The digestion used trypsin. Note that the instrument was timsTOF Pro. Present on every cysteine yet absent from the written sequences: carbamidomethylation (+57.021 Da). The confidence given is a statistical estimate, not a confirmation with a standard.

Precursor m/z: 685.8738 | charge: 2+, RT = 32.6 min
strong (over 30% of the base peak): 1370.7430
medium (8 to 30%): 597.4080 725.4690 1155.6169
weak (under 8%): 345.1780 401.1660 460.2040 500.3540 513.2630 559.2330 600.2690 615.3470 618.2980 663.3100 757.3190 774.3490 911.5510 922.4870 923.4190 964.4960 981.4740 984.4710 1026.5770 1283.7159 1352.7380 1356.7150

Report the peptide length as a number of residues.
It has 11 residues.

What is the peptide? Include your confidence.
SKEDWQPILVR, 99%

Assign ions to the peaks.
345.1780 [b(3)]; 460.2040 [b(4)]; 500.3540 [y(4)]; 597.4080 [y(5)]; 725.4690 [y(6)]; 757.3190 [b(6)-NH3]; 774.3490 [b(6)]; 911.5510 [y(7)]; 984.4710 [b(8)]; 1026.5770 [y(8)]; 1155.6169 [y(9)]; 1283.7159 [y(10)]; 1370.7430 [precursor]

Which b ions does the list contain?
b3, b4, b6 and b8.

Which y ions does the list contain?
y4, y5, y6, y7, y8, y9 and y10.

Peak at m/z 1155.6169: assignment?
m/z 1155.6169 is labelled y(9), which refers to the last 9 residues (EDWQPILVR), charge 1+.

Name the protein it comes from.
Dihaem cytochrome c (SAMN05444388_10669, A0A1M5PVF5), residues 72 to 82.